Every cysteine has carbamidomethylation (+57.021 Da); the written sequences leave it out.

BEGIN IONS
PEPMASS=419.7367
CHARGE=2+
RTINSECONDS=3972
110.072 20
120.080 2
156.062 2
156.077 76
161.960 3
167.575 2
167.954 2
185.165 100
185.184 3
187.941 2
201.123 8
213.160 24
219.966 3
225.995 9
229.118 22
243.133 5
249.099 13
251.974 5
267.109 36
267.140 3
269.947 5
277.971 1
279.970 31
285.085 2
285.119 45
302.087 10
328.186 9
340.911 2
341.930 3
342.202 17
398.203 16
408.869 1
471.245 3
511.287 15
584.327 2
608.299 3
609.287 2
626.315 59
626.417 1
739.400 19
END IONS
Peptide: VLDLIEH
Match confidence: 60%
Other possibilities: VLDLLEH (prob. 35%)
I/L variants: identical fragment masses.
Marked peaks, taking the likeliest candidate:
- 110.072: imm. H
- 156.077: y(1)
- 185.165: a(2)
- 201.123: LD-28 internal
- 213.160: b(2)
- 229.118: LD internal
- 243.133: IE internal
- 267.109: y(2)-18
- 285.119: y(2)
- 328.186: b(3)
- 342.202: LDL internal
- 398.203: y(3)
- 471.245: DLIE internal
- 511.287: y(4)
- 608.299: y(5)-18
- 626.315: y(5)
- 739.400: y(6)

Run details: The sample under study is from Arabidopsis thaliana. Sample details: strain: Columbia-0; genotype: wild type. Peptides were generated by digestion with trypsin. Instrument and fragmentation method: Q Exactive HF, HCD.